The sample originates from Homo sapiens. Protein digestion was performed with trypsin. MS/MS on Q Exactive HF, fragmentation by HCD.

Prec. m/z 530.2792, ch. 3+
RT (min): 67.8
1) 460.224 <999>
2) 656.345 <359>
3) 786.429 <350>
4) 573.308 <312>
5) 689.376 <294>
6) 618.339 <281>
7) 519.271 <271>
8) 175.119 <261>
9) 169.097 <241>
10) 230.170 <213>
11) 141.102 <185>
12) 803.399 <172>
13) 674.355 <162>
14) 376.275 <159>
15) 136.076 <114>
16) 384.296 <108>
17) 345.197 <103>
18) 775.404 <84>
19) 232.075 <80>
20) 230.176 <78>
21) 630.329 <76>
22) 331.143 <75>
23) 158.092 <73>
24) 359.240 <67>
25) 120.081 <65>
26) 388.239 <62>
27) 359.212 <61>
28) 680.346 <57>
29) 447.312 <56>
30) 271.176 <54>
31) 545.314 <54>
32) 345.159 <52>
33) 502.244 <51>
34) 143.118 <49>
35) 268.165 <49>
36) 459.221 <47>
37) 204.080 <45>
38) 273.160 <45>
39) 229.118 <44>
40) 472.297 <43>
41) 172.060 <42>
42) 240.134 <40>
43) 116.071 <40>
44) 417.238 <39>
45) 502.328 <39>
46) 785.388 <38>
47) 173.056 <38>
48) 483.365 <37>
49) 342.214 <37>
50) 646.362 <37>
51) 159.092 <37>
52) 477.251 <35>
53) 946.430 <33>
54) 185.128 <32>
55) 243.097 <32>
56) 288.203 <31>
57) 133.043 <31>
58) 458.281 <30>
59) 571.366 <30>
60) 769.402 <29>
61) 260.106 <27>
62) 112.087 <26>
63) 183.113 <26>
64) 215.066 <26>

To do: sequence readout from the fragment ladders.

The neutral mass is 1587.816 Da for the 3+ precursor at m/z 530.2792.

The y series goes from the C-terminus, and its starting value is water plus a proton (19.018):
y1 175.119: +156.101 = R
y2 288.203: +113.084 = L/I
y3 359.240: +71.037 = A
y4 519.271: +160.031 = C(+57.02)
y5 618.339: +99.068 = V
y6 689.376: +71.037 = A
y7 786.429: +97.053 = P
Delta mass, final y ion to intact peptide (MH+): 802.39 = a gap (residues unknown)

The b ions, taken from the N-terminus, build up from a proton (1.007):
b1 345.197: +344.190 = D with the terminal +229.16
b2 460.224: +115.027 = D
b3 573.308: +113.084 = L/I
b4 674.355: +101.047 = T
b5 803.399: +129.044 = E

Matched to (+229.16)-DDITEPAVC(+57.02)ALR, 1587.813 Da calc. The steps do not tell L from I, so the letters chosen there are not shown by the ladders.

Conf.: confident, 99%
Peak annotations: y1 +R (175.119), y2 +L (288.203), y3 +A (359.240), y4 +C(+57.02) (519.271), y5 +V (618.339), y6 +A (689.376), y7 +P (786.429), b1 +(+229.16)-D (345.197), b2 +D (460.224), b3 +I (573.308), b4 +T (674.355), b5 +E (803.399), y1-NH3 (158.092), y2-NH3 (271.176), y3-NH3 (342.214), y4-NH3 (502.244), y7-NH3 (769.402), b4-H2O (656.345), b5-H2O (785.388), a3 (545.314), a4 (646.362), a5 (775.404), int PA-CO (141.102), int PA (169.097), int AL (185.128), int C(+57.02)A-CO (204.080), int DI (229.118), int C(+57.02)A (232.075), int VC(+57.02) (260.106), int PAV (268.165), int AVC(+57.02) (331.143), int C(+57.02)AL (345.159), R-NH3 immonium (112.087), C(cam) immonium (133.043), cleaved tag (230.170)